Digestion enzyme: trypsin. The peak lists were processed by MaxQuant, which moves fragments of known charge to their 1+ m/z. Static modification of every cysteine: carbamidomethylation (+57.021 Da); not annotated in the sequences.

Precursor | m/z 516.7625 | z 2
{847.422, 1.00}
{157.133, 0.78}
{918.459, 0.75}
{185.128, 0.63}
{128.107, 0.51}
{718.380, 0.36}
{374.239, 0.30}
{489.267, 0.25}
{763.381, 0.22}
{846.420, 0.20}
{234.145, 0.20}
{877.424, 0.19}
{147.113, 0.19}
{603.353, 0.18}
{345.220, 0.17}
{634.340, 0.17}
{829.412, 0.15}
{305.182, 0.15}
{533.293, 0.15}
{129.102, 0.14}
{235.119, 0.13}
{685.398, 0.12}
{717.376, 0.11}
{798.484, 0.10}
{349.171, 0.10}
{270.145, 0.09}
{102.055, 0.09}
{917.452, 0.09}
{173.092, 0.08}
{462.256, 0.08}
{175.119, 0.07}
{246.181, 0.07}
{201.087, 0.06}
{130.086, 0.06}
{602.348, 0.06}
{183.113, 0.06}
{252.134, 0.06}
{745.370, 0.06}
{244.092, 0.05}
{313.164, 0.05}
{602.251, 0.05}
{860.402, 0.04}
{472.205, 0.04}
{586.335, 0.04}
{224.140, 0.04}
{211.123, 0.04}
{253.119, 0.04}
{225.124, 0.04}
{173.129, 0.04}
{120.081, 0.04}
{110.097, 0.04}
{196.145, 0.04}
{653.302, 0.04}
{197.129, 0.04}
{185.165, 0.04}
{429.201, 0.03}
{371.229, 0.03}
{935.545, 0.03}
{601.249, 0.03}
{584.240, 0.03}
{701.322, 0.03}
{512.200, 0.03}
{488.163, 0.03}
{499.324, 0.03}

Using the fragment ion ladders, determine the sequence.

The uncharged mass of the precursor at m/z 516.7625 (2+) is 1031.510 Da.

y ladder from the C-terminus, baseline water + proton = 19.018:
y1 147.113: +128.095 = K
y2 234.145: +87.032 = S
y3 349.171: +115.026 = D
y4 462.256: +113.085 = L/I
y5 533.293: +71.037 = A
y6 634.340: +101.047 = T
y7 763.381: +129.041 = E
y8 877.424: +114.043 = N
Spacing between the final y ion and MH+: 155.09 = L/I with the terminal +42.01

Answer: the peptide is [Acetyl]-LNETALDSK, with calculated mass 1031.514 Da. Telling L from I takes more than these masses.

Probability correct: 0.85
Annotation: 128.11 (a1); 763.38 (y7); 234.15 (y2); 877.42 (y8); 147.11 (y1); 634.34 (y6); 533.29 (y5); 129.10 (y1-H2O); 349.17 (y3); 270.15 (b2); 102.06 (immonium E); 462.26 (y4); 130.09 (y1-NH3); 252.13 (b2-H2O); 745.37 (y7-H2O); 860.40 (y8-NH3); 253.12 (b2-NH3)